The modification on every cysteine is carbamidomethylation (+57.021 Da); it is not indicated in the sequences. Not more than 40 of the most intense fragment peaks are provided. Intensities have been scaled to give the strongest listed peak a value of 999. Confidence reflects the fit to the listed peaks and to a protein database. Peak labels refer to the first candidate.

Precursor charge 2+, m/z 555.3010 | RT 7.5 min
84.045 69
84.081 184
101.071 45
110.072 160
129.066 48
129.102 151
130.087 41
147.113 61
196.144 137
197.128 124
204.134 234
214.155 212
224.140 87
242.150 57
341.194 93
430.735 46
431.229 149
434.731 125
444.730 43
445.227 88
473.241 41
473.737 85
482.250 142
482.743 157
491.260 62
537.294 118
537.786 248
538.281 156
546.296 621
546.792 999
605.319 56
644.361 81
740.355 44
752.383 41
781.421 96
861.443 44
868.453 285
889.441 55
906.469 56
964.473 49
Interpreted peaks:
546.792	p-NH3 2+
546.296	p-H2O 2+
868.453	y7
204.134	y2
214.155	a2
84.081	imm. K-NH3
110.072	imm. H
129.102	y1-H2O
482.250	b8 2+
434.731	y7 2+
781.421	y6
341.194	y3
445.227	b7-NH3 2+
224.140	b2-H2O
473.737	b8-NH3 2+
644.361	y5
84.045	imm. Q-NH3
147.113	y1
242.150	b2
605.319	b5-NH3
906.469	b7
889.441	b7-NH3
101.071	a1
444.730	b7-H2O 2+
130.087	y1-NH3
752.383	b6-NH3
473.241	b8-H2O 2+
Match: QLSHRFHGK (secure)
Chemical formula: C49H76N18O12; Monoisotopic mass: 1108.5890 Da; Error: -1.4 ppm; Matched intensity: 75%; Bonds covered: 6 of 8; Protein: U4/U6.U5 tri-snRNP-associated protein 1 (SART1, O43290); Residues: 728-736

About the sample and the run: Sample species: Homo sapiens. Conditions of this sample: strain: U2OS; treatment: hydroxyurea; time: 2 h; extract: His10-SUMO-2 conjugate purification (denaturing). Cleavage enzyme: trypsin. Spectra were acquired by HCD fragmentation.